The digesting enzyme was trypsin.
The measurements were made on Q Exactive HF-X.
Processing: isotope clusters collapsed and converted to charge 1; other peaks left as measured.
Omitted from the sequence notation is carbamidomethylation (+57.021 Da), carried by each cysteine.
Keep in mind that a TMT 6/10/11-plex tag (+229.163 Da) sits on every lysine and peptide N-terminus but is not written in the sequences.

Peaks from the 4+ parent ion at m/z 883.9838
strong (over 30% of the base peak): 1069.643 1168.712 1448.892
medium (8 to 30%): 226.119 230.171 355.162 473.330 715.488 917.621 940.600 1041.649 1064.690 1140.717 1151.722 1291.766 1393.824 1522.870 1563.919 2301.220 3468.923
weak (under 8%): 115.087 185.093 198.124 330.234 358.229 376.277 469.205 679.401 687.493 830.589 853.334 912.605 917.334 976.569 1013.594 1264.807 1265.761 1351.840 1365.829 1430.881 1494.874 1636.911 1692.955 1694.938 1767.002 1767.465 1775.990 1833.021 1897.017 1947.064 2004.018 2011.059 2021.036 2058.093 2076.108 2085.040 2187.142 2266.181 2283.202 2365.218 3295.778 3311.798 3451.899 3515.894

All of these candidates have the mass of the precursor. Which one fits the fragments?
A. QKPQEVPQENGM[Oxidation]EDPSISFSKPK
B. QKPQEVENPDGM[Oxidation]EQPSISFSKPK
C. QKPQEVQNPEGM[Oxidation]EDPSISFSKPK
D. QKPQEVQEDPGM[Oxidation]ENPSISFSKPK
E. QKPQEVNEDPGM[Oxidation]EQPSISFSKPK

Candidate A: QKPQEVPQENGM[Oxidation]EDPSISFSKPK. Matched ions (b and y): 24 for A, 16 for B, 20 for C, 17 for D and 16 for E.

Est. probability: 99%
Peak assignments: internal-PS = 185.093 | internal-PQ-CO = 198.124 | internal-PQ = 226.119 | tag ion = 230.171 | a1 = 330.234 | internal-PQE = 355.162 | b1 = 358.229 | y1 = 376.277 | internal-PQEN = 469.205 | y2 = 473.330 | internal-SFSK = 679.401 | a2 = 687.493 | b2 = 715.488 | y3 = 830.589 | a4 = 912.605 | y4 = 917.621 | b4 = 940.600 | a5 = 1041.649 | y5 = 1064.690 | b5 = 1069.643 | a6 = 1140.717 | y6 = 1151.722 | b6 = 1168.712 | y7 = 1264.807 | b7 = 1265.761 | y8 = 1351.840 | a8 = 1365.829 | b8 = 1393.824 | y9-H2O = 1430.881 | y9 = 1448.892 | a9 = 1494.874 | b9 = 1522.870 | y10 = 1563.919 | b10 = 1636.911 | y11 = 1692.955 | y12-CH4SO = 1775.990 | y13-CH4SO = 1833.021 | y13 = 1897.017 | y14-CH4SO = 1947.064 | y14 = 2011.059 | b14-CH4SO = 2021.036 | y15-CH4SO = 2076.108 | b14 = 2085.040 | y17-CH4SO = 2301.220 | y17 = 2365.218